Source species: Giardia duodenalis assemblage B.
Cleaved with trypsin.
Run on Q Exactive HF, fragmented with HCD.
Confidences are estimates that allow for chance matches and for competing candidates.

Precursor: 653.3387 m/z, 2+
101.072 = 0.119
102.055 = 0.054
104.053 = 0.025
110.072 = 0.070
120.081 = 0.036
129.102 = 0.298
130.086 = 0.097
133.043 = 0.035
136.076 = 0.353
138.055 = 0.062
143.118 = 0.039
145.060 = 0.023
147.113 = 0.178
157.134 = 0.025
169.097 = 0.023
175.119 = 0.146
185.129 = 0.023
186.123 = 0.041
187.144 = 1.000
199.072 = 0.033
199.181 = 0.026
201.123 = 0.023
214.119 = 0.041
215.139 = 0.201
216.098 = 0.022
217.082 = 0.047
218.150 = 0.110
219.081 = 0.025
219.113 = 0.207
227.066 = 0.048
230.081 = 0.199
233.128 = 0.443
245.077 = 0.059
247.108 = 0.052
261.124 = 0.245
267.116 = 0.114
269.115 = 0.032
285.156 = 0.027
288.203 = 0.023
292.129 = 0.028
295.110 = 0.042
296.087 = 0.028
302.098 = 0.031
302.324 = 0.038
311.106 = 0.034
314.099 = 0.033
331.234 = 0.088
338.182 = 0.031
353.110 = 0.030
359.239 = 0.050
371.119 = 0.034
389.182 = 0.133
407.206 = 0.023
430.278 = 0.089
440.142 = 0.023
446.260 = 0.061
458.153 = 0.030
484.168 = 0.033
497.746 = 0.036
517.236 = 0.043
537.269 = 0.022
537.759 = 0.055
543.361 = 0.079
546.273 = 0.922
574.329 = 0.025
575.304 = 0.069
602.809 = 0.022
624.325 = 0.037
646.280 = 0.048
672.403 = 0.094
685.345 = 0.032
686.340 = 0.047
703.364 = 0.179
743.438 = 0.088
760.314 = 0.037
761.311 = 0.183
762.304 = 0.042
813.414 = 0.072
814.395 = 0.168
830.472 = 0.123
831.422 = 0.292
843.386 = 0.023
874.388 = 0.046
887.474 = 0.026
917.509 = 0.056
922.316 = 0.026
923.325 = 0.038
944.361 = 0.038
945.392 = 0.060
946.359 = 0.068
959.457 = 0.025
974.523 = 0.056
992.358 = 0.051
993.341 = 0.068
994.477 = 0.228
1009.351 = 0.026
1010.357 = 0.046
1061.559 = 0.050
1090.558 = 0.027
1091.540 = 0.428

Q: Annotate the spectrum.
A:
* 101.072 = Q immonium
* 102.055 = E immonium
* 129.102 = y1-18
* 130.086 = y1-17
* 136.076 = Y immonium
* 147.113 = y1
* 157.134 = internal IA-28
* 185.129 = internal IA
* 187.144 = a2
* 201.123 = y2-17
* 215.139 = b2
* 217.082 = internal ED-28
* 218.150 = y2
* 227.066 = internal ED-18
* 233.128 = internal PY-28
* 245.077 = internal ED
* 261.124 = internal PY
* 292.129 = internal YQ
* 331.234 = y3
* 389.182 = internal PYQ
* 407.206 = y7-18^2
* 446.260 = y4
* 497.746 = y8^2
* 537.269 = y9-18^2
* 537.759 = y9-17^2
* 546.273 = y9^2
* 575.304 = y5
* 602.809 = y10^2
* 646.280 = internal PYQQE
* 685.345 = y6-18
* 686.340 = y6-17
* 703.364 = y6
* 761.311 = internal PYQQED
* 813.414 = y7-18
* 814.395 = y7-17
* 831.422 = y7
* 843.386 = b7-17
* 994.477 = y8
* 1091.540 = y9

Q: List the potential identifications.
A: TLPYQQEDIAK (99%)